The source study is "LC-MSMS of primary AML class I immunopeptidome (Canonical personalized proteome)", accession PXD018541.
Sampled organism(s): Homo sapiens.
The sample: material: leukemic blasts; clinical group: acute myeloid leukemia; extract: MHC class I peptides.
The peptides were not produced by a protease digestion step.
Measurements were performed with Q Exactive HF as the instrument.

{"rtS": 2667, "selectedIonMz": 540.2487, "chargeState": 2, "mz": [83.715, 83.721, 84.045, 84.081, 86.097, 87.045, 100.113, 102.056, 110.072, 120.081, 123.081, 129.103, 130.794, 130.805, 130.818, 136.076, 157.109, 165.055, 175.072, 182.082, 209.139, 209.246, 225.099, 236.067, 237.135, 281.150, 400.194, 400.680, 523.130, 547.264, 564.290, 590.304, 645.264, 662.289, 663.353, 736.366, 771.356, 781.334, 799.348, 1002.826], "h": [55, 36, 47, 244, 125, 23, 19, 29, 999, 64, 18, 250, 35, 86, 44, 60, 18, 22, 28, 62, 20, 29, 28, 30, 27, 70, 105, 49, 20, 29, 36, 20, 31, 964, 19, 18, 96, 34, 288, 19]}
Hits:
1) RGADFDHVY - firm
Theoretical neutral mass: 1078.4832 Da
Precursor mass error: -0.3 ppm
Share of listed intensity explained: 68%
Backbone bonds with an ion: 5 of 8
Species: Homo sapiens
Observed mass: 1078.483 Da
Residues whose order the peaks leave open: R1-D4
Fragment matches: 110.072 H immonium, 120.081 F immonium, 136.076 Y immonium, 182.082 y1, 209.139 int(HV-28), 237.135 int(HV), 281.150 y2, 400.194 b4, 547.264 b5, 645.264 b6-17, 662.289 b6, 771.356 a7, 781.334 b7-18, 799.348 b7